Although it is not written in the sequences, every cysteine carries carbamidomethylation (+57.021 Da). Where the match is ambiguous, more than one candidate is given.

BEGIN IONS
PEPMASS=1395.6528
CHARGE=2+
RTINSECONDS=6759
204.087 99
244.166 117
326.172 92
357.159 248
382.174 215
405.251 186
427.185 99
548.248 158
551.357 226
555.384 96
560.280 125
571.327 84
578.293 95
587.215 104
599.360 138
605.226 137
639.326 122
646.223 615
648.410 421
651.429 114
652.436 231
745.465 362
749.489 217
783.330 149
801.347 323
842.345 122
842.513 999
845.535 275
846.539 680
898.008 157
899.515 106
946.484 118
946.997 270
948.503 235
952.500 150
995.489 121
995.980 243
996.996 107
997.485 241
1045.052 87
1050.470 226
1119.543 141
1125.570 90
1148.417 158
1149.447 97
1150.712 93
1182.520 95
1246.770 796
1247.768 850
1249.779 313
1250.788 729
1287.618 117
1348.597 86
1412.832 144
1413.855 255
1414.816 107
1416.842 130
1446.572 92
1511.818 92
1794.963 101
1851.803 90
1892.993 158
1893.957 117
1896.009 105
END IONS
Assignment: ESEVCPVPTNS[+79.9663]PS[+79.9663]PPPLPPPPPLPK 0.75; alternatively ESEVCPVPT[+79.9663]NSPS[+79.9663]PPPLPPPPPLPK 0.10
Too few site-determining ions to place the modification firmly.
Protein: Zinc finger and BTB domain-containing protein 21 (ZBTB21, Q9ULJ3) | Protein's organism: Homo sapiens
Peak annotations under the best match:
mz,ion
842.513,y8
1247.768,y12 iso1
1246.770,y12
648.410,y6
745.465,y7
801.347,b7
357.159,internal-VCP
551.357,y5
405.251,internal-PPPL
783.330,b7-H2O
1412.832,y14-H3PO4
599.360,internal-PPPLPP
605.226,b5
995.489,y18(2+)
946.484,y18-H3PO4(2+)
244.166,y2
1287.618,y23(2+)
587.215,b5-H2O
427.185,b4-H2O
1182.520,b11-H3PO4
1446.572,b13-H3PO4

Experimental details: This sample is of Homo sapiens origin. Conditions of this sample: strain: Jurkat (CD22BBz CAR clone) co-incubated with NALM6; material: cells; time: 15 min co-incubation; extract: phosphopeptides (TiO2 and Fe-NTA enrichment); fraction: high pH fraction 11. The proteins underwent trypsin digestion. Acquisition: HCD on Q Exactive HF-X.